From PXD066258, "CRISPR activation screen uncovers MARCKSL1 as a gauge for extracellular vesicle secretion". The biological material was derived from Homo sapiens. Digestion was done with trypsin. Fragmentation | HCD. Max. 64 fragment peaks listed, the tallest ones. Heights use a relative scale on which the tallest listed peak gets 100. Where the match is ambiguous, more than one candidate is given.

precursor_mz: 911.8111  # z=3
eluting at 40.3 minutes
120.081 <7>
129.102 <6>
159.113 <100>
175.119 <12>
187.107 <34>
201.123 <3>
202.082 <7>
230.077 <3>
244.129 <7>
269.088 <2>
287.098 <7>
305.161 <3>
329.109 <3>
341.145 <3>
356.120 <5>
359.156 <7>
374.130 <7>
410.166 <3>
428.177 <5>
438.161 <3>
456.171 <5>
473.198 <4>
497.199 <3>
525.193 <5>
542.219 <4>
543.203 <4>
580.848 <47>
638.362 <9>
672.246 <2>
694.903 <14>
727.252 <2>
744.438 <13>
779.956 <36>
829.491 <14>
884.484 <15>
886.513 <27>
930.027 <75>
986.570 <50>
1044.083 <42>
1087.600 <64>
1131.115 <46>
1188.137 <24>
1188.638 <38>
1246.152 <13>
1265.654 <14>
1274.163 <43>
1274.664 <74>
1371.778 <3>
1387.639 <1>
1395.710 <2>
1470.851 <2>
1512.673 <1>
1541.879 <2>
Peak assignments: 120.08 is imm(F), 159.11 is a2, 175.12 is y1, 187.11 is b2, 201.12 is internal-LS, 202.08 is internal-NS, 230.08 is internal-DN, 244.13 is b3, 287.10 is internal-GDN, 305.16 is y2-NH3, 341.15 is b4-H2O, 359.16 is b4, 374.13 is internal-GDNS, 456.17 is b5-NH3, 473.20 is b5, 542.22 is b6-H2O, 543.20 is b6-NH3, 580.85 is y10++, 638.36 is y11++, 694.90 is y12++, 744.44 is y13++, 779.96 is y14++, 829.49 is y15++, 886.51 is y16++, 930.03 is y17++, 986.57 is y18++, 1044.08 is y19++, 1087.60 is y20++, 1131.12 is y21++, 1188.14 is y22++, 1188.64 is y22++ isotope, 1265.65 is y24-NH3++, 1274.16 is y24++, 1274.66 is y24++ isotope, 1371.78 is y12-NH3, 1470.85 is y13-NH3, 1541.88 is y14-NH3
Match: SVGDNSSDLSNVAVIDGNRVLVTVFR
Probability: 99%
Chemical formula: C116H193N35O41; Calculated monoisotopic mass: 2732.4093 Da; Precursor error: +0.8 ppm; Share of listed intensity explained: 92%; Bond coverage: 16 of 25; Source protein: Elongator complex protein 1 (ELP1, O95163); Protein's organism: Homo sapiens; Residues the ladder does not order: S1-V2, G17-F25